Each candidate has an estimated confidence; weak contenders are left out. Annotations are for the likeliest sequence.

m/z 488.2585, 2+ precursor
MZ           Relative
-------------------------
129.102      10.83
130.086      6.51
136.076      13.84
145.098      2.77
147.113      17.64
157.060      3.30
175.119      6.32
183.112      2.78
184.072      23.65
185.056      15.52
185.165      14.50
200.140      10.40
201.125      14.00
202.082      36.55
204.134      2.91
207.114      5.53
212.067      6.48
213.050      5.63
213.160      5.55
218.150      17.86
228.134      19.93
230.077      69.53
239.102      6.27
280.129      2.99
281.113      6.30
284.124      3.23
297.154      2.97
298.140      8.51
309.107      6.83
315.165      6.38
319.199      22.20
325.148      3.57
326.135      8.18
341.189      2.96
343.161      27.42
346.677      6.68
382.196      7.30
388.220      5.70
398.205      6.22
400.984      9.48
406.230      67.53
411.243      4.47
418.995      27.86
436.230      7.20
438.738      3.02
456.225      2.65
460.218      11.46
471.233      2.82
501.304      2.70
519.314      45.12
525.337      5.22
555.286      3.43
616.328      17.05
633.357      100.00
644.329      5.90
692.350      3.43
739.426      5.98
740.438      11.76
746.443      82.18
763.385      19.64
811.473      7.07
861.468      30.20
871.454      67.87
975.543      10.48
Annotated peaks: 147.11 y1 | 218.15 y2 | 319.20 y3 | 406.23 y4 | 519.31 y5 | 633.36 y6 | 746.44 y7 | 861.47 y8 | 230.08 b2 | 343.16 b3 | 129.10 y1-H2O | 130.09 y1-NH3 | 200.14 y2-H2O | 201.13 y2-NH3 | 388.22 y4-H2O | 501.30 y5-H2O | 616.33 y6-NH3 | 212.07 b2-H2O | 213.05 b2-NH3 | 325.15 b3-H2O | 326.14 b3-NH3 | 202.08 a2 | 315.17 a3 | 228.13 internal-LN
First choice: NDLNISTAK 0.99
Calculated monoisotopic mass: 974.5033 Da
Intensity explained: 63%
Bond coverage: 8 of 8
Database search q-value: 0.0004
Protein match: Uncharacterized protein LOC113503390 (LOC113503390, A0A7E5WL96)
Species: Trichoplusia ni
Observed mass: 974.502 Da

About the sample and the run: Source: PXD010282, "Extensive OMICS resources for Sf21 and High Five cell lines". Organisms in this study: Spodoptera frugiperda and Trichoplusia ni. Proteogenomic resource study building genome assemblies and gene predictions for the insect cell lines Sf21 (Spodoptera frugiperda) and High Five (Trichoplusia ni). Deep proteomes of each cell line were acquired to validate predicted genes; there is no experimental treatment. Sample details: strain: High Five; material: cells; extract: tryptic peptides, high pH reversed-phase prefractionated; method: MaxQuant Andromeda peak list, HCD FTMS. Proteins were proteolysed with trypsin. Processing: isotope clusters collapsed and converted to charge 1; other peaks left as measured.